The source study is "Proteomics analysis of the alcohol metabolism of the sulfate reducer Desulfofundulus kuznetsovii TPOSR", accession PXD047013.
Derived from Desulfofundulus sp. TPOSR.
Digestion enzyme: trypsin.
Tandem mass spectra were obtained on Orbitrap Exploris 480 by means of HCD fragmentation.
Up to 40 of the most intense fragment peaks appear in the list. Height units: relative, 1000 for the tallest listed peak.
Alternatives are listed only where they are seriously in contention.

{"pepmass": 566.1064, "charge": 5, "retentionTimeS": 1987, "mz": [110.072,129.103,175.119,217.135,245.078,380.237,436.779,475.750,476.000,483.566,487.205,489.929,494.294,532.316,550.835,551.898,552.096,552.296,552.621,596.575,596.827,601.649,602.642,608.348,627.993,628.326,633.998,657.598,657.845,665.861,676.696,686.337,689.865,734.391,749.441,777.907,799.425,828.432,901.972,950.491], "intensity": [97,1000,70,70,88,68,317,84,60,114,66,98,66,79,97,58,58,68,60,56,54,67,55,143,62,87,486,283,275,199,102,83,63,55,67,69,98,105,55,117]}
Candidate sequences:
1) AKDELEIKPFTSHDDLDIPAFLRR (high)
Theoretical neutral mass: 2825.4712 Da
Explained intensity: 54%
Bonds covered: 15 of 23
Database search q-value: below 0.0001
Protein match: Cell division protein FtsZ (ftsZ, A0A1M6CE60)
Location: 325-348
Precursor neutral mass: 2825.496 Da
Annotated peaks: imm(H) at 110.072 | y1 at 175.119 | int. DE at 245.078 | y6 2+ at 380.237 | y7 2+ at 436.779 | int. DELE at 487.205 | y12 3+ at 489.929 | y8 2+ at 494.294 | y9 2+ at 550.835 | y23 5+ at 551.898 | y23 5+ M+1 at 552.096 | y23 5+ M+2 at 552.296 | y14 3+ at 552.621 | y15 3+ at 601.649 | y10 2+ at 608.348 | y16 3+ at 633.998 | y11 2+ at 665.861 | y17 3+ at 676.696 | b6 at 686.337 | y12 2+ at 734.391 | y13 2+ at 777.907 | b7 at 799.425 | y14 2+ at 828.432 | y15 2+ at 901.972 | y16 2+ at 950.491